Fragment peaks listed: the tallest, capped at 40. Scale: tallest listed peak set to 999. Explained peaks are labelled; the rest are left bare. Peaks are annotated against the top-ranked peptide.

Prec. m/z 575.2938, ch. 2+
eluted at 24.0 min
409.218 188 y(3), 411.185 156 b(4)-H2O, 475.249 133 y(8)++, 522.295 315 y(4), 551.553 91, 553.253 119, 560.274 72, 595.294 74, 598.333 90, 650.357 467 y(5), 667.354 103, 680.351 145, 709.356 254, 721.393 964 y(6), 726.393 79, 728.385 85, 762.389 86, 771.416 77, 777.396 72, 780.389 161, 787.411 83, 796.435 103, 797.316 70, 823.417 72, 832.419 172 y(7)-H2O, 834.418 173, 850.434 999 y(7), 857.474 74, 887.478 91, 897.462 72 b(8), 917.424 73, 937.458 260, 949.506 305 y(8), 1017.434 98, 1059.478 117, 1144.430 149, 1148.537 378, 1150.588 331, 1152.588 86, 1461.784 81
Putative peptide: EAVEAQIRSF - 99%
Mods: none; Chemical formula: C50H80N14O17; Monoisotopic mass: 1148.5826 Da; Mass error: -8.3 ppm; Matched intensity: 50%; Bonds covered: 7 of 9; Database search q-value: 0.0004; Neutral mass: 1148.573 Da

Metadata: The material is from Homo sapiens. Recorded for this sample: material: pleural effusion cells; clinical group: epithelioid malignant pleural mesothelioma; extract: HLA class I peptides (W6/32 immunoprecipitation). No protease was added before measurement. MS used: Bruker Daltonics timsTOF series.